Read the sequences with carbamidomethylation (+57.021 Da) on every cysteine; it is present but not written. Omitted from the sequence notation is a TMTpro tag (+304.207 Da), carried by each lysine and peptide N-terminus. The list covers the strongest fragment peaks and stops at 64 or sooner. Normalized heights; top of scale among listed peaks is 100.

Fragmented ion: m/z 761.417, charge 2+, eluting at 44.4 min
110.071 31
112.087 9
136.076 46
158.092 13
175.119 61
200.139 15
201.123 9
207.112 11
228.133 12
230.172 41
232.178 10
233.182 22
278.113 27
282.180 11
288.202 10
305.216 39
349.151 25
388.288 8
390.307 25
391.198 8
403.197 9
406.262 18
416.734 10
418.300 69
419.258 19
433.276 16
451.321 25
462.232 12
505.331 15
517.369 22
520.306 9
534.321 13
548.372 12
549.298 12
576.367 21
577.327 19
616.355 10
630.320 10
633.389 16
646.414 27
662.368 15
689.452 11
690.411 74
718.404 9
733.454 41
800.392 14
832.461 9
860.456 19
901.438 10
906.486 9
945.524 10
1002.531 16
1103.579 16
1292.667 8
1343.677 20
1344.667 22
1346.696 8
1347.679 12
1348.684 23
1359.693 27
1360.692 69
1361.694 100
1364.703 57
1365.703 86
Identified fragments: 175.119 = y1, 288.202 = y2, 549.298 = y5, 945.524 = y8, 1002.531 = y9, 1103.579 = y10, 419.258 = b1, 520.306 = b2, 577.327 = b3, 860.456 = b5, 158.092 = y1-NH3, 832.461 = a5, 112.087 = R-NH3 immonium, 305.216 = whole tag
Sequence: NTGPWLSSSLR - 0.90
Mods: only the fixed ones | Explained intensity: 18% | From protein: E3 ubiquitin-protein ligase MARCHF7 (MARCHF7, Q9H992) | Measured neutral mass: 1520.819 Da | Order taken from the database: P4-W5

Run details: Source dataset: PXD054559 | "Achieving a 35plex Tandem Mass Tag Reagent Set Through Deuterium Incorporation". The sample was sourced from Homo sapiens. For digestion, trypsin was used. How were the ions fragmented? By HCD.